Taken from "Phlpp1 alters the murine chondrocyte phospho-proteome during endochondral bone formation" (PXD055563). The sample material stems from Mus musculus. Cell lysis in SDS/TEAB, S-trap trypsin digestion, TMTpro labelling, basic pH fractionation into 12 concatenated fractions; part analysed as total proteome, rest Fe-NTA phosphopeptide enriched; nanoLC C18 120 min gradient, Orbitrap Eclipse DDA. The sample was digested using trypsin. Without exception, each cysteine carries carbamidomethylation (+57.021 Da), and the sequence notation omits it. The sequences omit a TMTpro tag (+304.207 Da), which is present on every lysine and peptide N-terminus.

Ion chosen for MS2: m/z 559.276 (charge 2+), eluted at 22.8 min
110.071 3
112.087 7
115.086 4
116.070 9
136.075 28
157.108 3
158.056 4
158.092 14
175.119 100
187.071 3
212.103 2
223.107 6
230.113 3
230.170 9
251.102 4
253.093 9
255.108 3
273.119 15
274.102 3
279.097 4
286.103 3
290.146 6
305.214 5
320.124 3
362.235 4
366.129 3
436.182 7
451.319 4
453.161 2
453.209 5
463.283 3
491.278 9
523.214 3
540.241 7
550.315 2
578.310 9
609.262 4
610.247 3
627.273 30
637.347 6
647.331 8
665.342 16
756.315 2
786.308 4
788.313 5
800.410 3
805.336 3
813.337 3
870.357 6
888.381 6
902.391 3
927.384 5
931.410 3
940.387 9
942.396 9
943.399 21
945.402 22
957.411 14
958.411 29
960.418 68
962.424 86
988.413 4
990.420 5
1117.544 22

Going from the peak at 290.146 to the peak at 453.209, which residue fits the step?
The difference is 163.063, which corresponds to tyrosine (Y), residue mass 163.063.

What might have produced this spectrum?
1. GESSYDR [very strong, 99%]

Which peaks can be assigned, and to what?
175.119	y1 +R
290.146	y2 +D
453.209	y3 +Y
540.241	y4 +S
627.273	y5 +S
756.315	y6 +E
362.235	b1 +G
491.278	b2 +E
578.310	b3 +S
665.342	b4 +S
157.108	y1-H2O
158.092	y1-NH3
273.119	y2-NH3
436.182	y3-NH3
523.214	y4-NH3
609.262	y5-H2O
610.247	y5-NH3
647.331	b4-H2O
463.283	a2
550.315	a3
637.347	a4
1117.544	precursor
366.129	internal SYD
453.161	internal SSYD
112.087	immonium R-NH3
136.075	immonium Y
305.214	cleaved tag